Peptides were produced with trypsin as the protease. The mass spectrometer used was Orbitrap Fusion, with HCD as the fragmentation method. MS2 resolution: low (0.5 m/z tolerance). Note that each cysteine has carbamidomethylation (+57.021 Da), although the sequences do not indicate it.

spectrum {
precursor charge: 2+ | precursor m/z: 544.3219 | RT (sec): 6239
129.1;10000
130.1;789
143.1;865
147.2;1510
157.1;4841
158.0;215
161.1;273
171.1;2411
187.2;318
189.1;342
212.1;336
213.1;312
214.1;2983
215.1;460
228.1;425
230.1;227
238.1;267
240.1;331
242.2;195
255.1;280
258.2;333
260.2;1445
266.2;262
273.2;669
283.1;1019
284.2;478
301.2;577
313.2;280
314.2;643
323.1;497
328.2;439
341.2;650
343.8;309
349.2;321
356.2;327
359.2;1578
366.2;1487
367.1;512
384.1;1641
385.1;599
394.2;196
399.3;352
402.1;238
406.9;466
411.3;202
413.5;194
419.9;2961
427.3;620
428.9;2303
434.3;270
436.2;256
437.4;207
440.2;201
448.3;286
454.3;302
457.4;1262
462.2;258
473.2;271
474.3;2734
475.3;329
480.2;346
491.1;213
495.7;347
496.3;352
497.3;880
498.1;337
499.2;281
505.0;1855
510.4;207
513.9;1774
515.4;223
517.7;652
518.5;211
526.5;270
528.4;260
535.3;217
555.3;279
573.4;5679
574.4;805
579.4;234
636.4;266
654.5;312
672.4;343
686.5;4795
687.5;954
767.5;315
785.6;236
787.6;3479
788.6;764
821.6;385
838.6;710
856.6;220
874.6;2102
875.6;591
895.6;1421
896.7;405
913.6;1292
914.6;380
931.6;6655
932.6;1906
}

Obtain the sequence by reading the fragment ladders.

Precursor m/z 544.3219, charge 2+, neutral mass 1086.629 Da.

y ions, from the C-terminus, starting at water plus a proton (19.018):
y1 147.2: +128.2 = K/Q
y2 260.2: +113.0 = L/I
y3 359.2: +99.0 = V
y4 474.3: +115.1 = D
y5 573.4: +99.1 = V
y6 686.5: +113.1 = L/I
y7 787.6: +101.1 = T
y8 874.6: +87.0 = S
y9 931.6: +57.0 = G
Delta mass, final y ion to intact peptide (MH+): 156.0 = a gap that fits R, or G + V (order open)

The b series goes from the N-terminus, and its starting value is a proton (1.007):
b 157.1: +156.1 = a gap that fits R, or G + V (order open)
b 214.1: +57.0 = G
b 301.2: +87.1 = S
b 515.4: +214.2 = a gap that fits D + V, or L/I + T (order open)

Partial sequence: [gap 156.1]GSTLVDVL(K/Q). Read L as L or I.

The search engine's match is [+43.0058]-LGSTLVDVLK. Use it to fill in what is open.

- [+43.0058]-L: calculated 156.090, observed 156.1
Calculated mass 1086.628 Da; observed 1086.629 Da.

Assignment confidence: highly likely, 90%
Marked peaks:
129.1 a1
147.2 y1
157.1 b1
214.1 b2
242.2 y2-H2O
260.2 y2
273.2 a3
283.1 b3-H2O
301.2 b3
359.2 y3
384.1 b4-H2O
385.1 b4-H2O M+1
428.9 y8-H2O++
457.4 y4-NH3 or y9-H2O++
474.3 y4
475.3 y4 M+1
497.3 b5-H2O
498.1 b5-H2O M+1
515.4 b5
573.4 y5
574.4 y5 M+1
686.5 y6
687.5 y6 M+1
787.6 y7
788.6 y7 M+1
856.6 y8-H2O
874.6 y8
875.6 y8 M+1
913.6 y9-H2O or a9
931.6 y9
932.6 y9 M+1